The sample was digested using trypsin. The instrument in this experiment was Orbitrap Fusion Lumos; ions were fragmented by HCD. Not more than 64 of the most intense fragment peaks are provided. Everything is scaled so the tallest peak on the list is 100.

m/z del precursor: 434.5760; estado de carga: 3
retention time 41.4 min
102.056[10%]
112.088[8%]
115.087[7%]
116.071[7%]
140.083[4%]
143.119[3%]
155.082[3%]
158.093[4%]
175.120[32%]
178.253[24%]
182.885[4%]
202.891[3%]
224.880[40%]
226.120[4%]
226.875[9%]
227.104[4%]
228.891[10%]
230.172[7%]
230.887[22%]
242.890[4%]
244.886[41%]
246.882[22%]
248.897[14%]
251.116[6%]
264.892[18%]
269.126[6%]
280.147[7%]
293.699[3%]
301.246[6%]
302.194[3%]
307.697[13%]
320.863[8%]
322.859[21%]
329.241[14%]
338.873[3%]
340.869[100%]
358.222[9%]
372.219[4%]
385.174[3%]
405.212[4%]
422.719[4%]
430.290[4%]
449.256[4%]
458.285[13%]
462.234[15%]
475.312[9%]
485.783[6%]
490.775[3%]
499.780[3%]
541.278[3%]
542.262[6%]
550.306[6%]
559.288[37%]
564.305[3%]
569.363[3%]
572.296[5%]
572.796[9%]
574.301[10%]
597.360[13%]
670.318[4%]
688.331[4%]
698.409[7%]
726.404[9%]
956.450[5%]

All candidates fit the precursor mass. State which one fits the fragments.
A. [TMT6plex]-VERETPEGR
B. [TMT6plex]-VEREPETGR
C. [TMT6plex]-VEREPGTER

Which one? C, [TMT6plex]-VEREPGTER. Matched b and y ions stand at 10 for A, 11 for B and 14 for C.

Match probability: 99%
Peaks accounted for: 102.056: imm(E), 112.088: imm(R-NH3), 158.093: y1-NH3, 175.120: y1, 230.172: cleaved tag, 280.147: y5^2, 301.246: a1, 307.697: b3^2, 329.241: b1, 372.219: b4^2, 385.174: int. EPGT, 405.212: y3, 422.719: y7^2, 430.290: a2, 449.256: b6^2, 458.285: b2, 462.234: y4, 490.775: b7-H2O^2, 499.780: b7^2, 541.278: y5-H2O, 542.262: y5-NH3, 559.288: y5, 564.305: b8^2, 597.360: b3-NH3, 670.318: y6-H2O, 688.331: y6, 726.404: b4-NH3, 956.450: y8-NH3